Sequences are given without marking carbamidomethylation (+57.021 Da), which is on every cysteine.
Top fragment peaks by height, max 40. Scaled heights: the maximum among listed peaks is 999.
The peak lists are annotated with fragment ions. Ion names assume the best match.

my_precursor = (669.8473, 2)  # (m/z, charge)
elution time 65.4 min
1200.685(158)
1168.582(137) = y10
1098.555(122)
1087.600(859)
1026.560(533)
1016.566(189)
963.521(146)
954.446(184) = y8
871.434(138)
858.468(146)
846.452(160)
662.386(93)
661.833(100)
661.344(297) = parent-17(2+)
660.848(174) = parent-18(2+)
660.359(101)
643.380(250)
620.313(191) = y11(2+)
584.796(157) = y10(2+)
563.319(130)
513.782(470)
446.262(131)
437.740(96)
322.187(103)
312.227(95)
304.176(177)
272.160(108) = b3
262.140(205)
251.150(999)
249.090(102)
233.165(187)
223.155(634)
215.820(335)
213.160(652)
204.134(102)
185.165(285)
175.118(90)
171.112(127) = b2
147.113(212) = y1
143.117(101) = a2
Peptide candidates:
  VATLDILSDNQK + a sodium ion in place of a proton (+21.982 Da) (site open) (tentative, 40%)

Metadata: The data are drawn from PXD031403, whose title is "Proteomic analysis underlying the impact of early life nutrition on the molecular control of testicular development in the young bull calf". Sample from Bos taurus. The sample: material: testes parenchyma. The protease used was trypsin. Instrument and fragmentation method: Q Exactive, HCD.